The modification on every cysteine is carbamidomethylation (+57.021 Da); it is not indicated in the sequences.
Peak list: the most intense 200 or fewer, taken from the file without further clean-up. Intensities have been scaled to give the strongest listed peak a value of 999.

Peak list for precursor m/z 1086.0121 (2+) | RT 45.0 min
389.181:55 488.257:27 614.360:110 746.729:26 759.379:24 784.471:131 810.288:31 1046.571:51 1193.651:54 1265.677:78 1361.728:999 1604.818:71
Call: FDSGCGWPAFFDGLPGAITR
Probability: 90%
Formula: C100H139N25O28S
Theoretical neutral mass: 2169.9942 Da
Precursor error: +7.1 ppm
Explained peaks:
y6 614.360
y8 +GL 784.471
y10 +FD 1046.571
y11 +F 1193.651
y13 +PA 1361.728
y15 +GW 1604.818
b7 810.288

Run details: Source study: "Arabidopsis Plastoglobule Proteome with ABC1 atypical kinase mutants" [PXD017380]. The sample derives from Arabidopsis thaliana. Conditions of this sample: strain: Col-0; time: 2.5 weeks growth; medium: soil, 16 hour photoperiod. For digestion, trypsin was used. MS/MS acquired on Q Exactive.